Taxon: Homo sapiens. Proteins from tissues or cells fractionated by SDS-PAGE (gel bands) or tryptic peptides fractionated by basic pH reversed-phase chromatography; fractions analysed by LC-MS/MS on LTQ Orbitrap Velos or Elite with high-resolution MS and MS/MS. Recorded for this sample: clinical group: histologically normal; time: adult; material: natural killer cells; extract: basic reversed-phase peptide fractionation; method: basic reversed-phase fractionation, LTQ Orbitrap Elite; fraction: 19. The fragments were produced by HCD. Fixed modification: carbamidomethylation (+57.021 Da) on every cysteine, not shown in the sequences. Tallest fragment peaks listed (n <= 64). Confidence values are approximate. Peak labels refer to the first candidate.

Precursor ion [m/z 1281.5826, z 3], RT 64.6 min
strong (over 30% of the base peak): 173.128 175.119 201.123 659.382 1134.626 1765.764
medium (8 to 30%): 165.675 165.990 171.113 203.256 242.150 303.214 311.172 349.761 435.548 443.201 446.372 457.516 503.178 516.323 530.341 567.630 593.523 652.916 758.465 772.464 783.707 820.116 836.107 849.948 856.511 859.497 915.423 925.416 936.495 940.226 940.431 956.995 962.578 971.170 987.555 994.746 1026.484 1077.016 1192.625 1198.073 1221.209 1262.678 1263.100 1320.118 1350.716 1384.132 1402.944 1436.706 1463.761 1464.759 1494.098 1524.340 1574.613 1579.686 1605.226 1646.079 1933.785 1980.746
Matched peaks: y(1) +R = 175.12 | y(2) +K = 303.21 | y(4) +QV = 530.34 | y(5) +E = 659.38 | y(6) +L = 772.46 | y(7) +S = 859.50 | y(8) +Q = 987.56 | y(9) +F = 1134.63 | y(10) +Q = 1262.68 | y(12) +NS = 1463.76 | b(2) +SI = 201.12 | a(2) = 173.13 | internal IGA = 242.15 | y(12) iso1 = 1464.76
Candidate: SIIGAEDEDFENELETNSEEQNSQFQSLEQVKR [highly likely]
Mods: none
Formula: C160H248N44O66
Monoisotopic mass: 3841.7402 Da
Bonds covered: 11 of 32
From protein: Rho guanine nucleotide exchange factor 1 (ARHGEF1, Q92888)
Residues: 22-54
Taxon: Homo sapiens
Observed mass: 3841.726 Da